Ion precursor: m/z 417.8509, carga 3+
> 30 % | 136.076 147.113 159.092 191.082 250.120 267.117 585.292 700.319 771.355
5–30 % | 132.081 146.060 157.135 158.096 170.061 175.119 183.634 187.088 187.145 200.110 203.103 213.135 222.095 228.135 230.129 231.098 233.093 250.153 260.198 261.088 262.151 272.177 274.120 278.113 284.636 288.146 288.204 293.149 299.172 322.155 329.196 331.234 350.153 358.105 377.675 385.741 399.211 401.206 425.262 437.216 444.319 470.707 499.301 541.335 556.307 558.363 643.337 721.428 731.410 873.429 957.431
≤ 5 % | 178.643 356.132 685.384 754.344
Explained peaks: y1 = 175.119, y2 = 262.151, y3 = 399.211, y3 2+ = 200.110, y4 = 585.292, y4 2+ = 293.149, y5 = 700.319, y6 = 771.355, y7 = 957.431, y4-NH3 2+ = 284.636, y7-NH3 2+ = 470.707, a2 = 267.117, int(YW-CO) = 322.155, int(YW) = 350.153, imm Y = 136.076, imm W = 159.092
Match: MYWADWHSR
Certainty: 99%
PTMs: none
Calculated monoisotopic mass: 1250.5291 Da
Cleavages seen: 7 of 8
Neutral mass: 1250.531 Da

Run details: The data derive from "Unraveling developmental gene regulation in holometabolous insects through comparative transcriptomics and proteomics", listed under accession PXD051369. Taxon: Bombyx mori. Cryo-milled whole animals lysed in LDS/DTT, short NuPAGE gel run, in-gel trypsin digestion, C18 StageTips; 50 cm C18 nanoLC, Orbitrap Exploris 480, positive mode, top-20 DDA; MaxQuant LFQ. Protease used: trypsin. Instrument: Orbitrap Exploris 480, HCD.